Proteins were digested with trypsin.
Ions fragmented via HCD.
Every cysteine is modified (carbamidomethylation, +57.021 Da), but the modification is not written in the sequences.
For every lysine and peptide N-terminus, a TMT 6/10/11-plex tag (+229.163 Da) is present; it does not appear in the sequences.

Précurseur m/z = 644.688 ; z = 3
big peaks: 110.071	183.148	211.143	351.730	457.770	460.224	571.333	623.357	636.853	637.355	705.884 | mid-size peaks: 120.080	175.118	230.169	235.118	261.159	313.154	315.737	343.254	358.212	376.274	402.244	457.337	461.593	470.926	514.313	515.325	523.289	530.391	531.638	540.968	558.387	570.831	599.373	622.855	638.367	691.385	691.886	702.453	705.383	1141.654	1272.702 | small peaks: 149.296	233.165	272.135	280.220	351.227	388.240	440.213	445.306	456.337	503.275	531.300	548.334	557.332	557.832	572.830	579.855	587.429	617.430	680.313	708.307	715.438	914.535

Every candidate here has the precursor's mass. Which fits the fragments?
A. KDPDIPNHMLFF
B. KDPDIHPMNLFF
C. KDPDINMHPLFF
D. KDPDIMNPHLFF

Candidate C. b and y ions that find a matching peak: 7 for A, 7 for B, 13 for C and 9 for D.

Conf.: 0.99
Annotated peaks: {"110.071": "imm. H", "120.080": "imm. F", "183.148": "int. PL-CO", "211.143": "int. PL", "230.169": "intact tag", "233.165": "int. LF-CO", "235.118": "int. HP", "261.159": "int. LF", "313.154": "y2", "351.730": "b2++", "358.212": "int. PLF", "440.213": "int. PDIN", "457.770": "b4++", "514.313": "b5++", "523.289": "y4", "571.333": "b6++", "587.429": "b1", "636.853": "b7++", "637.355": "b7++ iso1", "702.453": "b2", "705.383": "b8++", "705.884": "b8++ iso1", "708.307": "int. PDINMH", "914.535": "b4", "1141.654": "b6", "1272.702": "b7"}